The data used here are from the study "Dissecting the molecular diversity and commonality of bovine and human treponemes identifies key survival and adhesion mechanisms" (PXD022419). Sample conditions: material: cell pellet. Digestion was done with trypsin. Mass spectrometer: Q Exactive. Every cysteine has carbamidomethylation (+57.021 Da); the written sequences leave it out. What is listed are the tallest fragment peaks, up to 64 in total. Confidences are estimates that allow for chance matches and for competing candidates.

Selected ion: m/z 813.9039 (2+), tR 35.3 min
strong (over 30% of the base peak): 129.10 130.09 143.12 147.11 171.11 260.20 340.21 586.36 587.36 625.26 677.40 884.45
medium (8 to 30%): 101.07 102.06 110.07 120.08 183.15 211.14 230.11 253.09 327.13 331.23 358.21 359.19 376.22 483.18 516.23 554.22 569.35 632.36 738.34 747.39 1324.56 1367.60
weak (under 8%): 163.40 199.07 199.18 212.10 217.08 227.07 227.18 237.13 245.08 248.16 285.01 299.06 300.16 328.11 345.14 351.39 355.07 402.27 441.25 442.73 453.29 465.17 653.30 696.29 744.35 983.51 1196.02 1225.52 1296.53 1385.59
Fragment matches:
- y1, 147.11
- y2, 260.20
- y3, 331.23
- y4, 402.27
- y6, 632.36
- y7, 747.39
- y8, 884.45
- y8^2, 442.73
- y9, 983.51
- b2, 171.11
- b3, 300.16
- b5, 516.23
- b13, 1367.60
- y1-H2O, 129.10
- y1-NH3, 130.09
- a2, 143.12
- internal-HDTE, 483.18
- Imm-Q, 101.07
- Imm-E, 102.06
- Imm-H, 110.07
Best match: GLEDTQVHDTEAAIK (firm)
Modified residues: none
Molecular formula: C68H111N19O27
Intensity explained: 44%
Backbone bonds with an ion: 11 of 14
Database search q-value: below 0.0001
Source protein: Uridine phosphorylase (udp, A0A0B7GXK4)
Protein positions: 229-243